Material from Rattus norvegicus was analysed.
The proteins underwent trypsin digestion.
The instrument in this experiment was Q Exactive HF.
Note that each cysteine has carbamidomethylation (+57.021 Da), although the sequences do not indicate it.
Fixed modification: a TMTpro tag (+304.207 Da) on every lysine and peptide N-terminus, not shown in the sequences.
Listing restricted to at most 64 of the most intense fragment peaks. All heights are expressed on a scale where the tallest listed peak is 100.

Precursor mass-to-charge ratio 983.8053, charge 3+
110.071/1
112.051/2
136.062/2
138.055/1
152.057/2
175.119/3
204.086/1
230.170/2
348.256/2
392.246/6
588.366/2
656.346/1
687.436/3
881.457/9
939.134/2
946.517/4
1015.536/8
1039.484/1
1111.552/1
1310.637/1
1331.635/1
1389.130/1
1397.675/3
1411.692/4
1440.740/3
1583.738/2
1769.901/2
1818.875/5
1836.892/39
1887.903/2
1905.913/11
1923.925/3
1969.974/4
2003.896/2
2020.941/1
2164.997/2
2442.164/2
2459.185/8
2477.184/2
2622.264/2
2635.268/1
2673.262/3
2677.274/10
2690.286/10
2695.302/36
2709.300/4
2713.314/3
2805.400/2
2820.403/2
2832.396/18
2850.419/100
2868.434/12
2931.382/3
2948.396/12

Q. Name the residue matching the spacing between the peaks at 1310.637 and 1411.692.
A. Measured gap 101.055 versus residue mass 101.048: a match to threonine (T).

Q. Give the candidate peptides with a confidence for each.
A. SPVVSGDS(+79.97)PRGDTAQTEPQHLSGSR
Probability correct: 99%

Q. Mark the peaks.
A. y17 (1836.892), y18-H3PO4 (1905.913), y8 (881.457), b8-H3PO4 (1015.536), b1 (392.246), y17-H2O (1818.875), b7 (946.517), y13 (1411.692), y1 (175.119), b4 (687.436), b12-H3PO4 (1440.740), y18 (2003.896), b3 (588.366), y21-H3PO4 (2164.997), y15 (1583.738), Imm-H (110.071), y12 (1310.637), y6 (656.346), y10 (1111.552), y20-H3PO4^2 (1039.484), y19-H3PO4 (2020.941)